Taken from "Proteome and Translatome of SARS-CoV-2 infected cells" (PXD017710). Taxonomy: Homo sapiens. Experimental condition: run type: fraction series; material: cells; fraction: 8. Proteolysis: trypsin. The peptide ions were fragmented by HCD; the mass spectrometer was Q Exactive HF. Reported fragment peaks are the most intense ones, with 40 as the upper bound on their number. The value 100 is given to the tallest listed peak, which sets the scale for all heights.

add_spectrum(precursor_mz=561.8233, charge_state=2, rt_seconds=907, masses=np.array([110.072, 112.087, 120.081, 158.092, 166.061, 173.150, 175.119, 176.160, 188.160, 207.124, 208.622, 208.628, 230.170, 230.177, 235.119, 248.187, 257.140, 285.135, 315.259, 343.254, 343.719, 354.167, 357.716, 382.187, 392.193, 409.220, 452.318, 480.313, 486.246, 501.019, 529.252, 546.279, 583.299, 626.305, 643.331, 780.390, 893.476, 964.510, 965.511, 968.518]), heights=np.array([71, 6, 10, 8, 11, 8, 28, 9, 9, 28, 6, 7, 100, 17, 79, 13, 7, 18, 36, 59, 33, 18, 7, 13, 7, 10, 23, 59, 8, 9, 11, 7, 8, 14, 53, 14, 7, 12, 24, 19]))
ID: (tmt)-LHPHFSR [very high, 99%]
Modified residues: a TMT 6/10/11-plex tag on the N-terminus; Chemical formula: C49[13C]4H80N15[15N]O11; Theoretical neutral mass: 1121.6297 Da; Precursor mass error: +2.1 ppm; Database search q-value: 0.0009; Precursor neutral mass: 1121.632 Da
Marked peaks: 175.119 y1, 409.220 y3, 546.279 y4, 643.331 y5, 780.390 y6, 343.254 b1, 480.313 b2, 357.716 b4^2+, 158.092 y1-NH3, 392.193 y3-NH3, 529.252 y4-NH3, 626.305 y5-NH3, 382.187 y6-NH3^2+, 315.259 a1, 452.318 a2, 207.124 internal-HP-CO, 235.119 internal-HP, 257.140 internal-HF-CO, 285.135 internal-HF, 110.072 imm(H), 112.087 imm(R-NH3), 120.081 imm(F), 230.170 intact tag